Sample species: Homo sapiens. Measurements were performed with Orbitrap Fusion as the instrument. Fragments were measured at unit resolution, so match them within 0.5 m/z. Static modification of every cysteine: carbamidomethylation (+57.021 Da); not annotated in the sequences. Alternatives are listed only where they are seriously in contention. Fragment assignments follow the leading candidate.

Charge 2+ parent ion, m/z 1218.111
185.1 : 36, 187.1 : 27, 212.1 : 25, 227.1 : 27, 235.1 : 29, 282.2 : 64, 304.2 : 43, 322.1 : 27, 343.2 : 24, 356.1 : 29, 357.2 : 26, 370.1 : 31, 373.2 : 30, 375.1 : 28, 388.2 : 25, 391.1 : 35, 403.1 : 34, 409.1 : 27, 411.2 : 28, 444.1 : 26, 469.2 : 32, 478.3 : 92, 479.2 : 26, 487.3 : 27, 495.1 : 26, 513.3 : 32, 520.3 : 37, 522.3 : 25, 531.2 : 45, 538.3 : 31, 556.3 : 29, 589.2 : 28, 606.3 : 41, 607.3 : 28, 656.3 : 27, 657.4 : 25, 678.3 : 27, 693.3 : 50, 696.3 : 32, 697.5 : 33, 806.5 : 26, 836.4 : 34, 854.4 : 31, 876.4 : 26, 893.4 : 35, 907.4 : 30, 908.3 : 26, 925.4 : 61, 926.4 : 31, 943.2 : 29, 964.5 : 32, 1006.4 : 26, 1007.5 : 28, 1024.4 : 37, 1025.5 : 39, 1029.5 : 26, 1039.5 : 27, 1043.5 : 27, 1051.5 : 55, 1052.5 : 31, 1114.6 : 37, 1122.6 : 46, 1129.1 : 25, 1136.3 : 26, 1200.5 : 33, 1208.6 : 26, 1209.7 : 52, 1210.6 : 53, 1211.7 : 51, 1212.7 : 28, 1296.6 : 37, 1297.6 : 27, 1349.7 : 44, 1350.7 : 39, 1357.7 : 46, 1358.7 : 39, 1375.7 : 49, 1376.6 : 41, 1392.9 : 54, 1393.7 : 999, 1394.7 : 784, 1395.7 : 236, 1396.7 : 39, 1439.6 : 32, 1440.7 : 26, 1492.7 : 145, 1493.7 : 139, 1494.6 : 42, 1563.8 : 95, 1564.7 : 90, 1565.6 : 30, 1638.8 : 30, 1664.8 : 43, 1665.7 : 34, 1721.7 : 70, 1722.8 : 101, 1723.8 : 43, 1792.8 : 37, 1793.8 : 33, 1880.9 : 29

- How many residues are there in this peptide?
  The peptide is 25 residues long.

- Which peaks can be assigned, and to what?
  185.1 (y1), 282.2 (y2), 478.3 (y4), 606.3 (y5), 693.3 (y6), 806.5 (y7), 893.4 (y8), 964.5 (y9), 1051.5 (y10), 1122.6 (y11), 1296.6 (y13), 1393.7 (y14), 1492.7 (y15), 1563.8 (y16), 1664.8 (y17), 1792.8 (y19), 322.1 (b3), 409.1 (b4), 556.3 (b5), 876.4 (y8-NH3), 1375.7 (y14-H2O), 304.2 (b3-H2O), 391.1 (b4-H2O), 538.3 (b5-H2O), 696.3 (b7-H2O), 854.4 (b9-H2O), 925.4 (b10-H2O), 1024.4 (b11-H2O), 1208.6 (b13-H2O), 479.2 (y4 13C), 1052.5 (y10 13C), 1297.6 (y13 13C), 1394.7 (y14 13C), 1493.7 (y15 13C), 1564.7 (y16 13C), 1665.7 (y17 13C), 1793.8 (y19 13C)

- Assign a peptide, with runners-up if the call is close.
    SSFSFSAGTAVPSSASASLSQPVPR(+10) [confident, 99%]

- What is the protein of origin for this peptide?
  Lysine-specific demethylase RSBN1L (RSBN1L, Q6PCB5), residues 102 to 126.

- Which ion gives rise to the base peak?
  The ion at m/z 1393.7 is y14, corresponding to the last 14 residues (PSSASASLSQPVPR), charge 1+.